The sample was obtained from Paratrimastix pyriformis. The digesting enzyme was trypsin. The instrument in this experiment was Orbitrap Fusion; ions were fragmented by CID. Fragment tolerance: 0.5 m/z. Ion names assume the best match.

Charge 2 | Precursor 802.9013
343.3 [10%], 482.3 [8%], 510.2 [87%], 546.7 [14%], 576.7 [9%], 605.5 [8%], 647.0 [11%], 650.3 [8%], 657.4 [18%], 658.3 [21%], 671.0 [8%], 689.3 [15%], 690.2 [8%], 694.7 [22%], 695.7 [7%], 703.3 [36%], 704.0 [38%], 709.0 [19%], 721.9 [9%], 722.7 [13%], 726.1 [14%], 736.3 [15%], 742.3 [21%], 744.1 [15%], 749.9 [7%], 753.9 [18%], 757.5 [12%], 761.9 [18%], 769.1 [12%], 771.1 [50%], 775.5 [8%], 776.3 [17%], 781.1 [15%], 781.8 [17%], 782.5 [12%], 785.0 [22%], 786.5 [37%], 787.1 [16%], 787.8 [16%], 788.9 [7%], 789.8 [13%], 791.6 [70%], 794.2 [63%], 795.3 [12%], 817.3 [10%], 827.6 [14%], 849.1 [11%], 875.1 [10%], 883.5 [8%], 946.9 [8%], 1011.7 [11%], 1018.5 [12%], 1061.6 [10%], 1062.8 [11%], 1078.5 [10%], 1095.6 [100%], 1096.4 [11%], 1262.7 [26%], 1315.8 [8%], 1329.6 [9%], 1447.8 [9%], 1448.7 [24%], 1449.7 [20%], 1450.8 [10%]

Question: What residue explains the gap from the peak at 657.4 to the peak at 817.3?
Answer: Between the peaks lies a gap of 159.9, matching cysteine (C) with carbamidomethylation, for which the residue mass is 160.0.

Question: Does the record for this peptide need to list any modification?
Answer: Yes, as follows: a TMT 6/10/11-plex tag on the N-terminus and carbamidomethylation on C5.

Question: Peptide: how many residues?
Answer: It contains 11 residues.

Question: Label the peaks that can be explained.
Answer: 510.2 y4, 1061.6 y8, 1262.7 y10, 343.3 b1, 657.4 b4, 817.3 b5, 1095.6 b7, 1329.6 b9, 1078.5 b7-NH3, 794.2 prec-H2O 2+, 1096.4 b7 isotope

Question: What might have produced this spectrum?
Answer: [+229.1629]-LSNLC[+57.0215]YDYATR
Reliability: almost certain

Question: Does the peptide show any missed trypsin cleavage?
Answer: No.

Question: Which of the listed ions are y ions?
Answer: y4, y8 and y10.

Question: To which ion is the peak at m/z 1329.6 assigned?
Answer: The peak at m/z 1329.6 is the ion b9, which here means the first 9 residues (LSNLCYDYA), charge 1+.